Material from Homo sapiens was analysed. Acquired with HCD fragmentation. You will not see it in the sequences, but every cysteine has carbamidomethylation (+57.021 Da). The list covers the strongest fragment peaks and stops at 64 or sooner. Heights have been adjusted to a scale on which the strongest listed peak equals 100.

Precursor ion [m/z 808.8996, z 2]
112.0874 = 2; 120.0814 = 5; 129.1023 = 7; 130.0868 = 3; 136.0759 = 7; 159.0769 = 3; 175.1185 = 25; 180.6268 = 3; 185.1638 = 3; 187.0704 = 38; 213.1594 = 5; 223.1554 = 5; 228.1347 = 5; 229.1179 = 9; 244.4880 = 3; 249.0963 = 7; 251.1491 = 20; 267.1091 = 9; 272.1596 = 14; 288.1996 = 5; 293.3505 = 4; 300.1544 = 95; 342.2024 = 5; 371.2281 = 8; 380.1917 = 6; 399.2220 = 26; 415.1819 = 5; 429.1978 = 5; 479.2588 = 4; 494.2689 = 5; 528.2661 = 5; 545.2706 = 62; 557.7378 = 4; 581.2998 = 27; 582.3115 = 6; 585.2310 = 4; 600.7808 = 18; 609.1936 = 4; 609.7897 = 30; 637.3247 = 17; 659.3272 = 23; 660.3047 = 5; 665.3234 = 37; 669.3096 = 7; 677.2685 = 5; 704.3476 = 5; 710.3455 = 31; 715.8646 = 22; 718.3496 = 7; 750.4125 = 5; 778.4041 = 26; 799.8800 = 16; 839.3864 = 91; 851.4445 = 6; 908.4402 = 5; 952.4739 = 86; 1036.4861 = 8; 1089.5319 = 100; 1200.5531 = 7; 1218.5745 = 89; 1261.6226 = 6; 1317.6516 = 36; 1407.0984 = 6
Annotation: 175.1185: y1 +R, 494.2689: y4 +TAF, 581.2998: y5 +S, 710.3455: y6 +E, 839.3864: y7 +E, 952.4739: y8 +L, 1089.5319: y9 +H, 545.2706: y9 2+, 1218.5745: y10 +E, 609.7897: y10 2+, 1317.6516: y11 +V, 659.3272: y11 2+, 715.8646: y12 2+ +I, 187.0704: b2 +GE, 300.1544: b3 +I, 399.2220: b4 +V, 528.2661: b5 +E, 665.3234: b6 +H, 778.4041: b7 +L, 1036.4861: b9 +EE, 1200.5531: y10-H2O, 600.7808: y10-H2O 2+, 159.0769: a2, 272.1596: a3, 371.2281: a4, 637.3247: a6, 750.4125: a7, 799.8800: precursor-H2O 2+, 185.1638: internal-IV-CO, 213.1594: internal-IV, 223.1554: internal-HL-CO, 229.1179: internal-VE, 249.0963: internal-EH-H2O, 251.1491: internal-HL, 267.1091: internal-EH, 342.2024: internal-EIV, 380.1917: internal-EHL, 479.2588: internal-IVEH, 112.0874: immonium R-NH3, 120.0814: immonium F
First choice: GEIVEHLEESTAFR
Assignment confidence: 0.99
Modified residues: none; Error: +0.3 ppm; Share of listed intensity explained: 90%; Source protein: Cell division cycle protein 23 homolog (CDC23, Q9UJX2); Position in protein: 501-514